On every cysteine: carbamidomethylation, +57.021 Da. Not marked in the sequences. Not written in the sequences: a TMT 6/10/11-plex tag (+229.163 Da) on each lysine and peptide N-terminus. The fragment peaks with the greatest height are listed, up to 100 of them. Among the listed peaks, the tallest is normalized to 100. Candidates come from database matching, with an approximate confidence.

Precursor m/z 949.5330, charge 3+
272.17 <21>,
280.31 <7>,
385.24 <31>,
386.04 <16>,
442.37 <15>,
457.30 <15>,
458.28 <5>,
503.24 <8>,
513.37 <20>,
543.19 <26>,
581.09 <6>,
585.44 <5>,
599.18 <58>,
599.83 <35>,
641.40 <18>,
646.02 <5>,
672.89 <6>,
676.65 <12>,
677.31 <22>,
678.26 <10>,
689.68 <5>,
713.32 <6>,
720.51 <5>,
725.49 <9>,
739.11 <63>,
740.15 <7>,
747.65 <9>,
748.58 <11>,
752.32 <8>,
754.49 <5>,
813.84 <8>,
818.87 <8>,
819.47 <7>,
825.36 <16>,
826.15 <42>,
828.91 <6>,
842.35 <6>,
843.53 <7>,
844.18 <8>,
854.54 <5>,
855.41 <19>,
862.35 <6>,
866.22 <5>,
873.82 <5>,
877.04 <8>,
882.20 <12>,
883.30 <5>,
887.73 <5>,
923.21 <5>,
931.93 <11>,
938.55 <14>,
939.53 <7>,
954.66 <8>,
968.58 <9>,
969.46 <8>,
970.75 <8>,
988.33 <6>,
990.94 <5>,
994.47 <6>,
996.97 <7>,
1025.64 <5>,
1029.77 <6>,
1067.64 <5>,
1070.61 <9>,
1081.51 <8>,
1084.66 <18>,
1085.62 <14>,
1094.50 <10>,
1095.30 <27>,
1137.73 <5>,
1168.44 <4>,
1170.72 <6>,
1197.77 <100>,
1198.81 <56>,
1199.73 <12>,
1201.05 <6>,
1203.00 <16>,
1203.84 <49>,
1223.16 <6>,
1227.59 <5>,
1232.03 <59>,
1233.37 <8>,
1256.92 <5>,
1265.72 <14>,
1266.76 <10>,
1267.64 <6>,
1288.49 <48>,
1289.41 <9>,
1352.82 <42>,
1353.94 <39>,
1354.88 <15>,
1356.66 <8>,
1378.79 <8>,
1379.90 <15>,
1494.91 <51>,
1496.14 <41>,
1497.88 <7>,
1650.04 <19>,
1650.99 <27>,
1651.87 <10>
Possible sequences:
  WSPIEAGNIPTVPGMIVTLQAGLPR: almost certain, 99%
Modified residues: only the fixed ones | Monoisotopic mass: 2845.5727 Da | Precursor error: +1.6 ppm | Bonds covered: 14 of 24 | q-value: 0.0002 | Organism: Paratrimastix pyriformis | Precursor neutral mass: 2845.577 Da | Order taken from the database: W1-S2, P3-I4, E5-A6, G7-N8, P10-V12, P13-I16, P24-R25
Peak annotations:
m/z 1197.77: b9
m/z 739.11: b12-H2O^2+
m/z 1232.03: b22^2+
m/z 1494.91: b12
m/z 1288.49: b23^2+
m/z 1352.82: y13
m/z 1353.94: y13 iso1
m/z 385.24: y3
m/z 677.31: y13^2+
m/z 272.17: y2
m/z 513.37: y5
m/z 1650.04: y16
m/z 855.41: y8
m/z 641.40: y6
m/z 1084.66: b8
m/z 825.36: b14^2+ or y16^2+
m/z 442.37: y4
m/z 457.30: b6^2+
m/z 1085.62: b8 iso1
m/z 882.20: y17^2+
m/z 503.24: b2
m/z 1378.79: b11-NH3
m/z 954.66: y9
m/z 713.32: b4
m/z 754.49: y7

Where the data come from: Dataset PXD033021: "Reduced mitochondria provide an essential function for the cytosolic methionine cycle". The sample was sourced from Paratrimastix pyriformis. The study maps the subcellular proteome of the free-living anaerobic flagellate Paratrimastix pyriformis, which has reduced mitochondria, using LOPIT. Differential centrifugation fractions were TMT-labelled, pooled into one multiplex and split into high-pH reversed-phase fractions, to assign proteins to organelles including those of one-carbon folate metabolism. Conditions of this sample: material: cells; tmt channels: differential centrifugation subcellular fractions (LOPIT). The enzyme used for digestion was trypsin. Instrument = Orbitrap Fusion; fragmentation = CID. Expect fragment mass errors of up to 0.5 m/z.